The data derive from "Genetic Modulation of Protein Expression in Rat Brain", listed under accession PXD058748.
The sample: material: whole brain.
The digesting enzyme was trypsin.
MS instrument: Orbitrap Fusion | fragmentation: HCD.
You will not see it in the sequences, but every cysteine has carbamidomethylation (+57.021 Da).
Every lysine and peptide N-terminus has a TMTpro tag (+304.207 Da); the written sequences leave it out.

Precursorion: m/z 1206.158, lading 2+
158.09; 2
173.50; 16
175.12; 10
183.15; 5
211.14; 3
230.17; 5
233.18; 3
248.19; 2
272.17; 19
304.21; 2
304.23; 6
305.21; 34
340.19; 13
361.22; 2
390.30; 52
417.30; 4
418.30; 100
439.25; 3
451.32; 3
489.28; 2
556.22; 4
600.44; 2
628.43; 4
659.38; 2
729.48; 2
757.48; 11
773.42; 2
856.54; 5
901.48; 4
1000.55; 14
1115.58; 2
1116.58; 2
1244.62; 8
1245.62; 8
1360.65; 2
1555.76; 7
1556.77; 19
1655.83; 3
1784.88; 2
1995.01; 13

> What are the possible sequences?
IPLEVPVDEDVGANGLQSVR [confident, 99%]

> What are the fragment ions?
| m/z | ion |
|---|---|
| 158.09 | y1-NH3 |
| 175.12 | y1 |
| 183.15 | internal PL-CO |
| 211.14 | internal PL |
| 305.21 | whole tag |
| 340.19 | internal PLE |
| 361.22 | y3 |
| 390.30 | a1 |
| 418.30 | b1 |
| 439.25 | internal PLEV |
| 489.28 | y4 |
| 556.22 | internal PVDED |
| 600.44 | a3 |
| 628.43 | b3 |
| 659.38 | y6 |
| 729.48 | a4 |
| 757.48 | b4 |
| 773.42 | y7 |
| 856.54 | b5 |
| 901.48 | y9 |
| 1000.55 | y10 |
| 1115.58 | y11 |
| 1116.58 | y11 13C |
| 1244.62 | y12 |
| 1245.62 | y12 13C |
| 1555.76 | y15 |

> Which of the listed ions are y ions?
y1, y3, y4, y6, y7, y9, y10, y11, y12 and y15.

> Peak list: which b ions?
b1, b3, b4 and b5.

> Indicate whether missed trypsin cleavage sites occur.
Zero.

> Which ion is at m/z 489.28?
The peak at m/z 489.28 is y4: the last 4 residues (QSVR), charge 1+.